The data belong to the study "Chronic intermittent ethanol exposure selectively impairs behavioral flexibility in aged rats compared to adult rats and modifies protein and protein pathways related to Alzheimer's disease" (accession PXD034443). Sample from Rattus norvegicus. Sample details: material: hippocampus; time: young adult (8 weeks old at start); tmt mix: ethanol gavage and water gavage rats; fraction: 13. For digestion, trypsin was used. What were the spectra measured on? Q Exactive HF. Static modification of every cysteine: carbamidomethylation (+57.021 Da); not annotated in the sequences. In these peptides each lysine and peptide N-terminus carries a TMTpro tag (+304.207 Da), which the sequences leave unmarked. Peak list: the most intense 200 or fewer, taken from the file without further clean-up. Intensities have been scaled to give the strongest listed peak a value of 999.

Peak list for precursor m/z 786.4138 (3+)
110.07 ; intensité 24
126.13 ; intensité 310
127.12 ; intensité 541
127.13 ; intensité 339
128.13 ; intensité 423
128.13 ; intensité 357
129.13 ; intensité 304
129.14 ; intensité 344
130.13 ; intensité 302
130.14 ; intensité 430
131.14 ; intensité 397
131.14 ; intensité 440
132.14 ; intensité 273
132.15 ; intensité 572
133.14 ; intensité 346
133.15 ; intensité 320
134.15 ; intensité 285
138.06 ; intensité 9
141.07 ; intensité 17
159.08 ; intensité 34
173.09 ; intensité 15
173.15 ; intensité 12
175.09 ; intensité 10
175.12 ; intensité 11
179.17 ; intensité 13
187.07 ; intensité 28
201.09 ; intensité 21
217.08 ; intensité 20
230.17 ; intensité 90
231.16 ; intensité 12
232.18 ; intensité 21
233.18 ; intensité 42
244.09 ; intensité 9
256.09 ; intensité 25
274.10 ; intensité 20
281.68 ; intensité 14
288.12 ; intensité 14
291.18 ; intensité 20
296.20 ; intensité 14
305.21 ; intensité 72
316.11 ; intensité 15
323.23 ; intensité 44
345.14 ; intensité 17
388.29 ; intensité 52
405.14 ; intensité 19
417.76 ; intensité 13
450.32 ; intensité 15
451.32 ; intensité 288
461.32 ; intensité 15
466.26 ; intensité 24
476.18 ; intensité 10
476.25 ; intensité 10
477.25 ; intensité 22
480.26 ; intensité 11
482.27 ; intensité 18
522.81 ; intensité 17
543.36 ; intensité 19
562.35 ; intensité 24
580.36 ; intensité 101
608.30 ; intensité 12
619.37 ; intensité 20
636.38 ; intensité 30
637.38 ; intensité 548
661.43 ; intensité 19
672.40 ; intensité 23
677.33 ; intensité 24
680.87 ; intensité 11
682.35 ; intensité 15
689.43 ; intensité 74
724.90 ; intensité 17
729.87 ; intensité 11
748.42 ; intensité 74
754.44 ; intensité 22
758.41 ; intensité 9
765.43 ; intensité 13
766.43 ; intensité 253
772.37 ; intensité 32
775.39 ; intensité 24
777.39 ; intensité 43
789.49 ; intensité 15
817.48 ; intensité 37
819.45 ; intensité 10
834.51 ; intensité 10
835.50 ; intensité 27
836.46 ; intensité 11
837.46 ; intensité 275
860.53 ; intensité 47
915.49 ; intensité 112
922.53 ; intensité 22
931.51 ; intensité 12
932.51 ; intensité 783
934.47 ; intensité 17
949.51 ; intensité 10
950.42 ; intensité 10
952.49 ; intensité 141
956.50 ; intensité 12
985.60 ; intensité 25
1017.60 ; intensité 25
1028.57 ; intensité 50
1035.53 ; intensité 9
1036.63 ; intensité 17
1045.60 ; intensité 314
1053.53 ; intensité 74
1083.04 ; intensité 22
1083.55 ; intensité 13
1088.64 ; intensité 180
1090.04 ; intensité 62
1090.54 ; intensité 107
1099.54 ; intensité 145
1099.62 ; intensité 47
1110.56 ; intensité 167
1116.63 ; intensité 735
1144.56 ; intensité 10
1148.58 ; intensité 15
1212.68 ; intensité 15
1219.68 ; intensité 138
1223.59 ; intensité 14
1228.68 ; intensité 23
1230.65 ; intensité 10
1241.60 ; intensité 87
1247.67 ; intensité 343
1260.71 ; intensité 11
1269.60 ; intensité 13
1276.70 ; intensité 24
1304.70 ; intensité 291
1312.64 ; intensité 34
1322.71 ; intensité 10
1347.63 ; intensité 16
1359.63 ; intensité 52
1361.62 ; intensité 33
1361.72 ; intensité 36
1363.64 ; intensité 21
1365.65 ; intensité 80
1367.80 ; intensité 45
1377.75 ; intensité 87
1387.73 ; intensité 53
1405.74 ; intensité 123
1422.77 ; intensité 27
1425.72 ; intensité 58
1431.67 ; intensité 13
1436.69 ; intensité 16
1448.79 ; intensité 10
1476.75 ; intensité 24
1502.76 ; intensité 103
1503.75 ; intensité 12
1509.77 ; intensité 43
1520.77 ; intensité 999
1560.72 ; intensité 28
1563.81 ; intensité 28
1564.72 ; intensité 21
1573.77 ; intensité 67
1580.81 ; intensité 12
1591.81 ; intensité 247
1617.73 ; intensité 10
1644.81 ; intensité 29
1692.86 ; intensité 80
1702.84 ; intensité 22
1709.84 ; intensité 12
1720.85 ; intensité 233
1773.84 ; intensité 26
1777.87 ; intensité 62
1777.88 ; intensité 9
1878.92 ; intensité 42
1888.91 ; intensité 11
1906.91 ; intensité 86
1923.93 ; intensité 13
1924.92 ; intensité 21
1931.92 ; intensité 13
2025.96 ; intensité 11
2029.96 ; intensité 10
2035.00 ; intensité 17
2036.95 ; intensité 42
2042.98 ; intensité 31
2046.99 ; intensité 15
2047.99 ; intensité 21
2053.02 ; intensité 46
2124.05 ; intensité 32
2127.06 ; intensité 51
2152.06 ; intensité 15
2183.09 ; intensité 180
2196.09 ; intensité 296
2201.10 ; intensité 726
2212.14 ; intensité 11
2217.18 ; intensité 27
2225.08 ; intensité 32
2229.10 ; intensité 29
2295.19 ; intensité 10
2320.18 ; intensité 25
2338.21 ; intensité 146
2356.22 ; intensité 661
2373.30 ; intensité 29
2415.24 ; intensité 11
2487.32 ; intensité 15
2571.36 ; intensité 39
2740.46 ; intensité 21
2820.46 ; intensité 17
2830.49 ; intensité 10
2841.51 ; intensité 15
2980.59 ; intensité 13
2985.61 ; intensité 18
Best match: RVEQDLAMGTDAEGEK
Conf.: 99%
Modified residues: only the fixed ones; Chemical formula: C86[13C]14H167N23[15N]4O35S; Precursor error: +0.3 ppm; Matched intensity: 74%; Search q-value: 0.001; Protein: Syntaxin-binding protein 1 (Stxbp1, P61765); Neutral mass: 2356.220 Da; Peptide ends: one end was not made by the enzyme
Fragment annotation: y1 = 451.32 | y2 = 580.36 | y3 = 637.38 | y4 = 766.43 | y5 = 837.46 | y6 = 952.49 | y7 = 1053.53 | y8 = 1110.56 | y9 = 1241.60 | y10 = 1312.64 | y11 = 1425.72 | b1 = 461.32 | b1^2 = 231.16 | b3 = 689.43 | b4 = 817.48 | b5 = 932.51 | b6 = 1045.60 | b7 = 1116.63 | b8 = 1247.67 | b9 = 1304.70 | b10 = 1405.74 | b11 = 1520.77 | b12 = 1591.81 | b13 = 1720.85 | b14 = 1777.87 | b15 = 1906.91 | y2-H2O = 562.35 | y2-H2O^2 = 281.68 | y3-H2O = 619.37 | y4-H2O = 748.42 | y5-H2O = 819.45 | y7-H2O = 1035.53 | y9-H2O = 1223.59 | y15-H2O = 1878.92 | b2-NH3 = 543.36 | b3-NH3 = 672.40 | b5-NH3 = 915.49 | b6-NH3 = 1028.57 | b8-NH3 = 1230.65 | b10-H2O = 1387.73 | b11-H2O = 1502.76 | b13-H2O = 1702.84 | b15-H2O = 1888.91 | a3 = 661.43 | a4 = 789.49 | a6 = 1017.60 | a7 = 1088.64 | a8 = 1219.68 | a9 = 1276.70 | a10 = 1377.75 | a12 = 1563.81 | a13 = 1692.86 | internal GT-H2O = 141.07 | internal GT = 159.08 | internal AE-CO = 173.09 | internal DA = 187.07 | internal AE = 201.09 | internal TD = 217.08 | internal QD = 244.09 | internal GTD-H2O = 256.09 | internal GTD = 274.10 | internal TDA = 288.12 | internal DAE = 316.11 | internal GTDA = 345.14 | internal MGTD = 405.14 | cleaved tag = 305.21 | reporter ion = 126.13 | reporter ion = 127.12 | reporter ion = 127.13 | reporter ion = 128.13 | reporter ion = 128.13 | reporter ion = 129.13 | reporter ion = 129.14 | reporter ion = 130.13 | reporter ion = 130.14 | reporter ion = 131.14 | reporter ion = 131.14 | reporter ion = 132.14 | reporter ion = 132.15 | reporter ion = 133.14 | reporter ion = 133.15 | reporter ion = 134.15